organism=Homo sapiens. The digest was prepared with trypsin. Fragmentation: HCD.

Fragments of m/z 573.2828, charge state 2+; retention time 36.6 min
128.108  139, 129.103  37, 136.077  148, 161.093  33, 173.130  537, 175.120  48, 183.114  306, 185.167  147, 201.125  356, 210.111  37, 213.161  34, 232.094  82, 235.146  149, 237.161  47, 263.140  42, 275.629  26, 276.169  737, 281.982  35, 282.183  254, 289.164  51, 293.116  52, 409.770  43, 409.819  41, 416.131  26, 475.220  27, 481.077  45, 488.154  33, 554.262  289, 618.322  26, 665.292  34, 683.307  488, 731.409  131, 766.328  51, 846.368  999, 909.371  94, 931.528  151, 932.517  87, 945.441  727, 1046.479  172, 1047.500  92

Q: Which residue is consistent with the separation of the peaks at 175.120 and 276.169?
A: The match is threonine (T): gap 101.049, residue mass 101.048.

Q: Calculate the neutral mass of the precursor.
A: The expression (m/z − 1.00728) × 2 evaluates to 1144.551 Da.

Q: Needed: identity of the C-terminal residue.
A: It is arginine (R).

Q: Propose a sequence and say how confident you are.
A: VTVYEYDTR
Est. probability: 0.99
Competing matches: n/a

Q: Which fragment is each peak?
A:
| m/z | ion |
|---|---|
| 136.077 | immonium Y |
| 173.130 | a2 |
| 175.120 | y1 |
| 183.114 | b2-H2O |
| 201.125 | b2 |
| 235.146 | int VY-CO |
| 263.140 | int VY |
| 276.169 | y2 |
| 282.183 | b3-H2O |
| 293.116 | int YE |
| 554.262 | y4 |
| 665.292 | y5-H2O |
| 683.307 | y5 |
| 846.368 | y6 |
| 945.441 | y7 |
| 1046.479 | y8 |

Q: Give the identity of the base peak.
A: mz=846.368; ion=y6; description=the last 6 residues (YEYDTR), charge 1+

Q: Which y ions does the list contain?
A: y1, y2, y4, y5, y6, y7 and y8.